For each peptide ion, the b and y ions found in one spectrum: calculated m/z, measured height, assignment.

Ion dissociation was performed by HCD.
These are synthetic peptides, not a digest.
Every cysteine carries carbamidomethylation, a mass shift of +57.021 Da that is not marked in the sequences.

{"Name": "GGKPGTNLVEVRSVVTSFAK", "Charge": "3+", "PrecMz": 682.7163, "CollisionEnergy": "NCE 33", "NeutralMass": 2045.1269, "mzs": [115.050,147.113,183.113,218.150,243.145,340.198,365.218,397.219,452.250,547.322,553.298,611.843,648.357,652.366,661.377,697.891,717.919,725.394,747.425,774.941,797.949,825.465,841.465,853.975,902.502,914.999,950.518,994.568,1093.636,1222.679,1321.747], "intensities": [4,101,10,87,85,30,31,7,24,81,44,8,9,13,23,11,24,10,9,37,8,47,26,96,1000,20,26,10,12,15,22], "annotation": ["b2","y1","y3²⁺","y2","b3","b4","y3","b5","y4","y10²⁺","y5","y11²⁺","b13²⁺","y6","y12²⁺","b14²⁺","y13²⁺","b8","b15²⁺","y14²⁺","b16²⁺","y15²⁺","b17²⁺","y16²⁺","y17²⁺","b18²⁺","b19²⁺","y9","y10","y11","y12"]}

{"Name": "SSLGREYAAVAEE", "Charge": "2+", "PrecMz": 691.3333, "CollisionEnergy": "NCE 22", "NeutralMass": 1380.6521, "mzs": [148.060,277.103,348.140,447.209,468.233,501.278,517.767,519.249,553.285,589.283,604.301,617.807,630.321,793.384,864.421,935.458,1034.526,1094.511,1105.564,1207.595,1234.606], "intensities": [308,460,694,171,220,17,590,20,630,50,66,711,36,79,179,449,1000,43,652,12,99], "annotation": ["y1","y2","y3","y4","b9²⁺","b5","b10²⁺","y9²⁺","b11²⁺","y6","y11²⁺","b12²⁺","b6","b7","b8","b9","b10","y10","b11","y11","b12"]}

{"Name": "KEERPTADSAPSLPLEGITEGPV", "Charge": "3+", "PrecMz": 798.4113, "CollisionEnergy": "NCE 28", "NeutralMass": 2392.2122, "mzs": [215.139,258.145,272.160,401.203,464.230,502.251,507.746,543.265,591.791,615.335,635.307,640.341,672.356,691.849,740.376,741.389,796.918,801.399,812.426,861.439,889.950,914.483,927.453,946.492,997.015,1011.536,1014.485,1061.537,1068.545,1085.522,1090.047,1182.575,1269.607,1308.705,1382.691], "intensities": [1000,36,435,78,27,99,21,145,23,10,82,10,21,274,103,38,71,23,19,75,177,10,60,120,47,81,21,78,26,113,123,12,20,19,139], "annotation": ["y2","b2","y3","y4","b8²⁺","y5","b9²⁺","b10²⁺","b11²⁺","y6","b12²⁺","b5","y7","b13²⁺","b14²⁺","b6","b15²⁺","y8","b7","b16²⁺","b17²⁺","y9","b8","b18²⁺","b19²⁺","y10","b9","b20²⁺","y21²⁺","b10","b21²⁺","b11","b12","y13","b13"]}

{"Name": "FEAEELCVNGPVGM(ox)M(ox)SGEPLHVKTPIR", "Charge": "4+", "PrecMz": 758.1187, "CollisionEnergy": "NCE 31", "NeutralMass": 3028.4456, "mzs": [175.119,277.118,348.155,385.256,425.767,477.198,486.303,494.270,530.835,543.281,562.289,595.356,606.241,614.398,623.867,627.662,646.669,667.383,684.684,713.467,719.325,740.901,814.418,842.929,850.526,879.355,892.463,940.990,961.466,969.500,1026.522,1060.663], "intensities": [351,885,314,288,198,182,202,75,549,183,200,48,166,350,312,569,394,661,111,298,333,625,304,1000,159,157,168,251,93,326,225,310], "annotation": ["y1","b2","b3","y3","y7²⁺","b4","y4","y13³⁺","y9²⁺","y14³⁺","y15³⁺","y10²⁺","b5","y5","y11²⁺","y17³⁺","y18³⁺","y12²⁺","y19³⁺","y6","b6","y13²⁺","y14²⁺","y15²⁺","y7","b7","y16²⁺","y17²⁺","y26³⁺","y18²⁺","y19²⁺","y9"]}

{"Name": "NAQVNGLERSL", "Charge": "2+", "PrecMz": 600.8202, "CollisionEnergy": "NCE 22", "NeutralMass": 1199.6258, "mzs": [132.102,186.087,314.146,375.235,413.214,491.757,504.278,508.280,527.257,543.799,674.383,788.426,887.495,1015.553], "intensities": [209,220,557,148,493,101,271,432,151,412,379,1000,828,250], "annotation": ["y1","b2","b3","y3","b4","b9²⁺","y4","y9²⁺","b5","y10²⁺","y6","y7","y8","y9"]}

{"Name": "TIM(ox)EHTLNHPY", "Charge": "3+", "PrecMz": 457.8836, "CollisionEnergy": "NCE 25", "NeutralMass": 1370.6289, "mzs": [182.081,215.139,279.134,362.174,416.193,441.217,505.738,530.236,547.258,579.256,628.276,635.798,643.320,744.367,881.426,956.451,1010.469], "intensities": [49,88,331,8,1000,30,29,29,129,578,19,142,24,37,16,41,12], "annotation": ["y1","b2","y2","b3","y3","y7²⁺","y8²⁺","y4","b9²⁺","y9²⁺","b5","y10²⁺","y5","y6","y7","b8","y8"]}

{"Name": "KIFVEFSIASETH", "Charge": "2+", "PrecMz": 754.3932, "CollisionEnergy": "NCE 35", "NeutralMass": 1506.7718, "mzs": [156.077,242.186,257.124,386.167,389.255,473.199,488.323,518.297,544.236,657.320,744.352,764.434,851.466,891.421,964.550,1020.463,1035.587,1119.532,1122.619,1251.662,1266.600,1352.710,1379.684], "intensities": [1000,122,509,127,123,354,65,24,384,138,203,26,56,201,40,186,31,106,12,13,188,12,24], "annotation": ["y1","b2","y2","y3","b3","y4","b4","b9²⁺","y5","y6","y7","b6","b7","y8","b8","y9","b9","y10","b10","b11","y11","b12","y12"]}

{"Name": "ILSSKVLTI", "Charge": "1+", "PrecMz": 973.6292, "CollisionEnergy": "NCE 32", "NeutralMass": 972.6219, "mzs": [227.175,233.150,314.207,401.239,529.334,573.397,628.403,660.429,741.487,747.461,842.535,860.545], "intensities": [176,11,110,65,395,63,1000,53,533,56,206,30], "annotation": ["b2","y2","b3","b4","b5","y5","b6","y6","b7","y7","b8","y8"]}

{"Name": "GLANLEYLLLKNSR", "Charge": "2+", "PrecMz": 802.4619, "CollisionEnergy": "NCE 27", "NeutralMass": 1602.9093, "mzs": [171.113,175.119,242.150,262.151,356.193,376.194,469.277,504.289,568.327,598.320,617.373,624.869,681.891,717.409,730.457,761.383,773.951,843.541,874.467,987.551,1006.604,1100.635,1135.647,1248.731,1362.774], "intensities": [301,81,155,136,277,1000,253,565,63,129,555,218,462,522,654,109,84,564,137,148,832,67,919,235,106], "annotation": ["b2","y1","b3","y2","b4","y3","b5","y4","y9²⁺","b6","y5","y10²⁺","y11²⁺","y12²⁺","y6","b7","y13²⁺","y7","b8","b9","y8","b10","y9","y10","y11"]}

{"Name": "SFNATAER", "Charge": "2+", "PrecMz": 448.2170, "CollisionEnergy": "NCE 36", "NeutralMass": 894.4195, "mzs": [175.119,235.108,304.162,375.199,476.246,547.283,661.326], "intensities": [811,149,99,171,393,328,1000], "annotation": ["y1","b2","y2","y3","y4","y5","y6"]}

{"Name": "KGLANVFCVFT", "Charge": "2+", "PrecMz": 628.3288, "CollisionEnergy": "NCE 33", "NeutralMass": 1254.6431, "mzs": [120.066,186.124,267.134,292.182,299.208,365.716,370.245,445.731,484.288,495.266,583.356,730.425,890.455,989.524,1136.592], "intensities": [851,32,1000,45,43,198,100,157,110,18,500,508,632,814,38], "annotation": ["y1","b2","y2","b6²⁺","b3","b7²⁺","b4","b8²⁺","b5","b9²⁺","b6","b7","b8","b9","b10"]}

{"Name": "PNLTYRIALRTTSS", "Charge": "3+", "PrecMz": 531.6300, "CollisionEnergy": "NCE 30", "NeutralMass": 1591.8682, "mzs": [106.050,193.082,212.103,325.187,373.203,465.264,502.796,584.328,634.852,664.362,691.394,735.400,748.415,848.484], "intensities": [136,22,183,35,16,9,14,115,281,30,566,30,1000,27], "annotation": ["y1","y2","b2","b3","b6²⁺","b8²⁺","y9²⁺","y10²⁺","y11²⁺","y6","y12²⁺","y7","y13²⁺","y8"]}

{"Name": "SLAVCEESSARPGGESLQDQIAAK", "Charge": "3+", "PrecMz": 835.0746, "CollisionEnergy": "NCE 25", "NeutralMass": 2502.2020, "mzs": [147.113,201.123,272.160,289.187,371.229,530.330,595.777,657.338,735.389,770.908,814.424,857.940,922.461,986.982,1066.997,1116.532,1152.050,1313.670], "intensities": [45,293,554,43,140,43,48,51,61,64,179,237,266,368,1000,296,352,51], "annotation": ["y1","b2","b3","y3","b4","y5","b11²⁺","y13²⁺","y14²⁺","y15²⁺","y16²⁺","y17²⁺","y18²⁺","y19²⁺","y20²⁺","y21²⁺","y22²⁺","y13"]}